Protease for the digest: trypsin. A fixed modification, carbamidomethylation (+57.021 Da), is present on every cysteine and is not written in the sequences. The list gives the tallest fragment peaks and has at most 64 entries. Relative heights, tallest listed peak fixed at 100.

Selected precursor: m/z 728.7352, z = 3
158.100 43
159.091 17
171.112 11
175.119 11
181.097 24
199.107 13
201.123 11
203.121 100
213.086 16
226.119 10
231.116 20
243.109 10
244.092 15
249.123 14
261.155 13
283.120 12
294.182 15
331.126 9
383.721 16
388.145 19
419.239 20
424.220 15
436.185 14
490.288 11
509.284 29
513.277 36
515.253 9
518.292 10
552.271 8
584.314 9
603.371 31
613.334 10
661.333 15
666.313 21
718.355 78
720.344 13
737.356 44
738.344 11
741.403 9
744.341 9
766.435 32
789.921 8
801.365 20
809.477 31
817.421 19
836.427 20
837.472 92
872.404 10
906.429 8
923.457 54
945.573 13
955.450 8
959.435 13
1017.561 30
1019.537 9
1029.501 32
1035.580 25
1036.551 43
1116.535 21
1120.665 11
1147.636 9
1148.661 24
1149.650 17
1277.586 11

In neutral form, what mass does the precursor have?
2183.184 Da, which is the difference m/z − 1.00728 multiplied by 3.

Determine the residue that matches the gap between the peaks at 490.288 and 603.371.
A residue mass of 113.084, that of leucine or isoleucine (L/I), matches the observed gap of 113.083.

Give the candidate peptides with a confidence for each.
  RHPVLYAPTILSVANQYNK: 0.99

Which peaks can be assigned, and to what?
int. VA 171.112, int. PT-H2O 181.097, int. PT 199.107, int. LS 201.123, int. NQ 243.109, y2+ 261.155, b6++ 383.721, b7++ 419.239, y3+ 424.220, b4+ 490.288, b9-H2O++ 509.284, b9++ 518.292, y4+ 552.271, b5+ 603.371, y5+ 666.313, y6+ 737.356, b6+ 766.435, a7+ 809.477, y7+ 836.427, b7+ 837.472, y8-NH3+ 906.429, y8+ 923.457, b9-H2O+ 1017.561, b18++ 1019.537, b9+ 1035.580, y9+ 1036.551, a10+ 1120.665, b10+ 1148.661

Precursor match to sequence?
Calculated m/z: 728.7357; error: -0.6 ppm.

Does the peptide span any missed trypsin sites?
After R1; 1 in total.

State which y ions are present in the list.
y2, y3, y4, y5, y6, y7, y8 and y9.